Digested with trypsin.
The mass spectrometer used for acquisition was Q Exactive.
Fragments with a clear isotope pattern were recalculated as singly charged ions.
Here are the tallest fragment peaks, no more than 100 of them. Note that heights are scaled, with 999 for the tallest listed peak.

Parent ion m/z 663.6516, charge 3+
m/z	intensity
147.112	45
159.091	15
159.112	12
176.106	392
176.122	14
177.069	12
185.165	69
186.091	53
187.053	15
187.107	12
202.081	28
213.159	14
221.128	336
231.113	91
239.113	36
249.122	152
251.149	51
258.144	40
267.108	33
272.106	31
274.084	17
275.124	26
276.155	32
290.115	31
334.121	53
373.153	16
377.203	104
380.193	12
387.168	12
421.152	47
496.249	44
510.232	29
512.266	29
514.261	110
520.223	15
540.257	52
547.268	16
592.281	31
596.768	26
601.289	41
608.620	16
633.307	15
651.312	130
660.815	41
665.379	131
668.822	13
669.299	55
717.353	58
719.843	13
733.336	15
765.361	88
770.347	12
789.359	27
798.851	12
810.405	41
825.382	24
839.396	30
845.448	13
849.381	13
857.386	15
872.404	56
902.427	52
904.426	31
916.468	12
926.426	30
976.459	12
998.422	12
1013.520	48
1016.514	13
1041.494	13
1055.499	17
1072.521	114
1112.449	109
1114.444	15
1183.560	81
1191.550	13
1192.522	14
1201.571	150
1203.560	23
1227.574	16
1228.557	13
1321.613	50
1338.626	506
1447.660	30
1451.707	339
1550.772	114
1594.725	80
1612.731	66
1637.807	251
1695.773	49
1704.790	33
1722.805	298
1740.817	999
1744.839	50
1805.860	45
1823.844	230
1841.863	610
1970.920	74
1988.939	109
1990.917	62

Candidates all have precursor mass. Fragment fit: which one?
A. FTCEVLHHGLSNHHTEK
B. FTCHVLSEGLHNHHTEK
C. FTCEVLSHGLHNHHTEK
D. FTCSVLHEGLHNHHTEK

The answer is D.

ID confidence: 0.99
Peaks accounted for:
147.112	y1
159.112	SV-CO internal
185.165	VL-CO internal
187.107	SV internal
213.159	VL internal
221.128	a2
231.113	b2-H2O
239.113	HT internal
249.122	b2
251.149	LH internal
258.144	y2-H2O
267.108	HE internal
272.106	CSV-H2O internal
275.124	HH internal
276.155	y2
290.115	CSV internal
334.121	b3-H2O
377.203	y3
380.193	LHE internal
421.152	b4-H2O
496.249	y4-H2O
514.261	y4
520.223	b5-H2O
592.281	y10-H2O++
601.289	y10++
633.307	b6-H2O
651.312	b6
660.815	b12-H2O++
717.353	y12-H2O++
765.361	y6
810.405	y14-H2O++
857.386	b15++
902.427	y7
1055.499	y9-NH3
1072.521	y9
1183.560	y10-H2O
1201.571	y10
1321.613	b12-NH3
1338.626	b12
1451.707	y12
1550.772	y13
1594.725	b14-H2O
1612.731	b14
1637.807	y14
1695.773	b15-H2O
1722.805	y15-H2O
1740.817	y15
1823.844	y16-H2O
1841.863	y16
1988.939	precursor